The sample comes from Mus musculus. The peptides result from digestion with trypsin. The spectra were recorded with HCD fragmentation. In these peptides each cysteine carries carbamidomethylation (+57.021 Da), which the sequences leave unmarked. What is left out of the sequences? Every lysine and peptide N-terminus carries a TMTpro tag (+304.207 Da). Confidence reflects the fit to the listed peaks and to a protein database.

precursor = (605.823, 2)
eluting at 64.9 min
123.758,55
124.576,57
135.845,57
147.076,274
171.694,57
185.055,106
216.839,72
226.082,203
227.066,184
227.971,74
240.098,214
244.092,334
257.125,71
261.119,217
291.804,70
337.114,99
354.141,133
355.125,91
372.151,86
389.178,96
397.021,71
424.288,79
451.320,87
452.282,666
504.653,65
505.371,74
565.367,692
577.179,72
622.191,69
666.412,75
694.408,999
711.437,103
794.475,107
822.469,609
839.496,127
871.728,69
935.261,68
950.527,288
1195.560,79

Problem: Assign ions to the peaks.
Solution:
m/z 147.076: y1
m/z 261.119: y2
m/z 389.178: y3
m/z 452.282: b1
m/z 565.367: b2
m/z 694.408: b3
m/z 822.469: b4
m/z 950.527: b5
m/z 244.092: y2-17
m/z 372.151: y3-17
m/z 424.288: a1
m/z 666.412: a3
m/z 794.475: a4
m/z 257.125: int(QQ)

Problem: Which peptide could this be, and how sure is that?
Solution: {"FLEQQNQ": "99%"}